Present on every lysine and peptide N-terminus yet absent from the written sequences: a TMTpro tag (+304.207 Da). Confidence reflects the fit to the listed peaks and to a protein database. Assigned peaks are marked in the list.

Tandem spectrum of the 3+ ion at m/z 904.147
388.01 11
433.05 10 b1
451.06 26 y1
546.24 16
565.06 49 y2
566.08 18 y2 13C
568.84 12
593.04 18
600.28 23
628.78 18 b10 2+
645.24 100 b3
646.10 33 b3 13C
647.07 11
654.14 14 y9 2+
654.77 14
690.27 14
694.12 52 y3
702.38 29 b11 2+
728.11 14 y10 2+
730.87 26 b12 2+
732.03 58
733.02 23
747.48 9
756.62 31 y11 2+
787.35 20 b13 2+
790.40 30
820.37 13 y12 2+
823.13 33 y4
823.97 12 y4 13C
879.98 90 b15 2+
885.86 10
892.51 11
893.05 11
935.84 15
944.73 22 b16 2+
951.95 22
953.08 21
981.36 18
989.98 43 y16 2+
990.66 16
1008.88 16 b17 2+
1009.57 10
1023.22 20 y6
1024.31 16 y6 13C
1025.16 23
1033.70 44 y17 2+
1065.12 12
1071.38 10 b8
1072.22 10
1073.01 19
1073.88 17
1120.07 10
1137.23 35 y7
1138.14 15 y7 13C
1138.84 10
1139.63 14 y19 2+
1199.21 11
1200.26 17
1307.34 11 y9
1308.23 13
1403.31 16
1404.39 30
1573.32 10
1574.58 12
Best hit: QLVSPAGNQGFGLNAEEENK, 0.99
Theoretical neutral mass: 2709.4219 Da
Explained intensity: 59%
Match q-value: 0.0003
Neutral mass: 2709.419 Da
Residues the ladder does not order: L2-V3, P5-N8

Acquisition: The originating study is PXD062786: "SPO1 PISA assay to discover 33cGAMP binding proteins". Source species: Bacillus phage SPO1. The sample: material: phage-infected cell lysate; extract: soluble protein after heat treatment (PISA); multiplexed conditions: buffer control, 3′3′-cGAMP 200 µM, 3′3′-cGG 200 µM; heat gradient 48–58 °C. Digestion: trypsin. Acquisition: CID on Orbitrap Eclipse. Fragment masses are of low resolution, good to about 0.5 m/z.